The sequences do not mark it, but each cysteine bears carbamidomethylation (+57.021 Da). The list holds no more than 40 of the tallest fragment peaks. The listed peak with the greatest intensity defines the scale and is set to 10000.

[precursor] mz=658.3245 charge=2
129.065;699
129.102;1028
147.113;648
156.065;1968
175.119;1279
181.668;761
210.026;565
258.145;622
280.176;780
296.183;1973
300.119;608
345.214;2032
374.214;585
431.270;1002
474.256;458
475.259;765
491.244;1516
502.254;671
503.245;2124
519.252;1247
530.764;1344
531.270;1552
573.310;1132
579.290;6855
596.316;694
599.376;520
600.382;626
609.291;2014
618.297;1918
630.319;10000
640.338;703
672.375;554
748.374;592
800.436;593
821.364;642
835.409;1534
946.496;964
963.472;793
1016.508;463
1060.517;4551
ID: TGPPQSTSWAQR
Estimated probability: 99%
Mods: none | Molecular formula: C56H86N18O19 | Share of listed intensity explained: 32% | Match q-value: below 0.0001 | Neutral mass: 1314.634 Da | Stretches of unproven order: T1-G2, T7-W9, A10-Q11
Matched peaks:
579.290	y10^2+
1060.517	y9
531.270	y9^2+ 13C
835.409	y7
530.764	y9^2+
175.119	y1
963.472	y8
748.374	y6
374.214	y3

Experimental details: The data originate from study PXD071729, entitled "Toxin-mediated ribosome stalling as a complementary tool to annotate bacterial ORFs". The specimen is from Mycobacterium tuberculosis H37Rv. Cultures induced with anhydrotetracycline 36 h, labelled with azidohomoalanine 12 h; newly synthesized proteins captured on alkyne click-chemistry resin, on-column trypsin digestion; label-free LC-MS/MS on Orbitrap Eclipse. For digestion, trypsin was used. The experiment used Orbitrap Eclipse as its mass spectrometer.